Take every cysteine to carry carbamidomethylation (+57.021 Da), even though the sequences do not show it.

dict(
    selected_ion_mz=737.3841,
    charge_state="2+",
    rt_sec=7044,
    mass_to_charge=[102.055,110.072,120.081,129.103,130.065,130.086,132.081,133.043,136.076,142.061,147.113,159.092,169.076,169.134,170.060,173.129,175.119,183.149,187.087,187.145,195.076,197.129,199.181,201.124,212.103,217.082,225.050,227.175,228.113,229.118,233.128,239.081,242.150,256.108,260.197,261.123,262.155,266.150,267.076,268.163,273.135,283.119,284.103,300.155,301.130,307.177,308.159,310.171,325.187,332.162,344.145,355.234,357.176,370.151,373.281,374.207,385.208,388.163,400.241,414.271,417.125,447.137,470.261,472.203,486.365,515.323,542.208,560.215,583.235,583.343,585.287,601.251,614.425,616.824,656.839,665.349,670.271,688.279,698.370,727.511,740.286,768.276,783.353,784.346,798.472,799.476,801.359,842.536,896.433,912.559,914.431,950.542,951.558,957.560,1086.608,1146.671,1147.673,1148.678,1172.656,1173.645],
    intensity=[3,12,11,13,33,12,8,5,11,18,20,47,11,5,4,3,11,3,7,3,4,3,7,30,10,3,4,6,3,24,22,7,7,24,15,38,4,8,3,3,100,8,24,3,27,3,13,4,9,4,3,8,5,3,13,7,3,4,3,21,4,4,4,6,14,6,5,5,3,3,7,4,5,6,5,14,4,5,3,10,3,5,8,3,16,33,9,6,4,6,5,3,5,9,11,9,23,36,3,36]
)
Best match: NWSEDDLQLLIK
Assignment confidence: secure, 99%
Formula: C66H104N16O22
Theoretical neutral mass: 1472.7511 Da
Error: +1.7 ppm
Cleavages seen: 10 of 11
Protein: DnaJ homolog subfamily C member 2 (Dnajc2, P54103)
Position in protein: 453-464
Precursor neutral mass: 1472.754 Da
Order not fixed by the main ion series: N1-W2
Ions assigned: 102.055 E immonium, 129.103 y1-H2O, 130.086 y1-NH3, 147.113 y1, 159.092 W immonium, 260.197 y2, 273.135 a2, 283.119 b2-H2O, 284.103 b2-NH3, 301.130 b2, 344.145 int. DDL, 355.234 int. LQL, 357.176 int. DLQ, 370.151 b3-H2O, 373.281 y3, 388.163 b3, 447.137 int. SEDD, 470.261 int. DLQL, 472.203 int. DDLQ, 486.365 y4, 614.425 y5, 727.511 y6, 842.536 y7, 957.560 y8, 1086.608 y9, 1173.645 y10
Further peaks fit a co-eluting peptide: DLAPYLPSVTPGLK (2+, m/z 735.92): 229.118 b2, 300.155 b3, 414.271 y4, 515.323 y5, 798.472 y8

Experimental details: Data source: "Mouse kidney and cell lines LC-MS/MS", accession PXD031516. Derived from Mus musculus. Sample conditions: genotype: wild type. Enzyme: trypsin. Which fragmentation method? HCD.